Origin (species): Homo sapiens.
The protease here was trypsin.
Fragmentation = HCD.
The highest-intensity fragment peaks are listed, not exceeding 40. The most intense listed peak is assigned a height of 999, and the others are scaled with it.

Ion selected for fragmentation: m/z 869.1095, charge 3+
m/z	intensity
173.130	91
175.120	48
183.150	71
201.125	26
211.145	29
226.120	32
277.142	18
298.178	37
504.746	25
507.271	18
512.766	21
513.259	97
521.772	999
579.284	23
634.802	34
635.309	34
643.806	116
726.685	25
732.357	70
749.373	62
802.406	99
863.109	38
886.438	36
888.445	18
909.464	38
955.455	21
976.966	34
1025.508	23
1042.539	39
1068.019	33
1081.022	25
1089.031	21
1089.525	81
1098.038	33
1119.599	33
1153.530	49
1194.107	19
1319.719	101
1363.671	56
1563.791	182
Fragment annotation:
y1: 175.120
y4: 507.271
y6: 749.373
y8: 1042.539
y8(2+): 521.772
y9(2+): 579.284
y10(2+): 643.806
y18(2+): 1098.038
y20(3+): 802.406
b2: 201.125
b3: 298.178
b12: 1319.719
b14: 1563.791
y7-NH3: 888.445
y8-NH3: 1025.508
y8-NH3(2+): 513.259
y10-H2O(2+): 634.802
y16-NH3(2+): 976.966
y18-H2O(2+): 1089.031
y18-NH3(2+): 1089.525
y20-H2O(2+): 1194.107
a2: 173.130
precursor-H2O(3+): 863.109
int(IP-CO): 183.150
int(IP): 211.145
int(PQ): 226.120
y10-H2O(2+)+i: 635.309
Sequence: SIPIPQPFRPADEDHRNQFGQR
Assignment confidence: 90%
Competing matches: none found
PTMs: none
Calculated monoisotopic mass: 2604.2946 Da
Precursor error: +4.6 ppm
Explained intensity: 84%
Taxon: Homo sapiens
Measured neutral mass: 2604.307 Da